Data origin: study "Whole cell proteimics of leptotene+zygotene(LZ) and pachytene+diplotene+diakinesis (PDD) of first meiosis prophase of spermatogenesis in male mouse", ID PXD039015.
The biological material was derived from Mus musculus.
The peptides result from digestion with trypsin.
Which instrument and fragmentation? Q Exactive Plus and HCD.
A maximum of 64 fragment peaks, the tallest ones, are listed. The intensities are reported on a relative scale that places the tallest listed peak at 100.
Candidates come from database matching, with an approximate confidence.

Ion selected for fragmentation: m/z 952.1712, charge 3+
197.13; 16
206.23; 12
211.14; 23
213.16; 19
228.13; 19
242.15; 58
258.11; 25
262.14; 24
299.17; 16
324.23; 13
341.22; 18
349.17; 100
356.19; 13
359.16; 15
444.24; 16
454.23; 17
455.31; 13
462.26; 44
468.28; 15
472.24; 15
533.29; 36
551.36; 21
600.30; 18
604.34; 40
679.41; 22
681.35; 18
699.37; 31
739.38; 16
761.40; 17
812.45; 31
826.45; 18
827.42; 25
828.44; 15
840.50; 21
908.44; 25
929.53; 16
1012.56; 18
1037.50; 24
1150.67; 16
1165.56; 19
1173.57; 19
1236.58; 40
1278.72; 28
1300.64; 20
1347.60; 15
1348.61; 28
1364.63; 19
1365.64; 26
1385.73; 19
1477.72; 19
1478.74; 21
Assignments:
211.14	PL internal
213.16	VL internal
228.13	QV internal
242.15	IQ internal
258.11	b3
262.14	y2
324.23	PLL internal
341.22	IQV internal
349.17	y3
356.19	QVQ internal
359.16	b4
444.24	y4-H2O
454.23	b5-H2O
462.26	y4
472.24	b5
533.29	y5
551.36	PLLGAV internal
600.30	b6
681.35	b7-H2O
699.37	b7
761.40	y7
827.42	b8
908.44	y8
1037.50	y9
1150.67	b11
1165.56	y10
1236.58	y11
1278.72	b13
1300.64	y12-CH4SO
1347.60	y12-NH3
1364.63	y12
1365.64	y12 13C
1477.72	y13
Shortlist:
1) AGETIQVQPLLGAVLQAQEM(+15.99)DLALSDK (prob. 0.99)
Precursor mass error: +4.3 ppm
Backbone bonds with an ion: 19 of 26
Protein: ATPase family gene 2 protein homolog A (Afg2a, Q3UMC0)
Organism: Mus musculus
Observed mass: 2853.492 Da
Order not shown by the fragments: A1-E3, P9-L11, G12-A13, D21-L22, D26-K27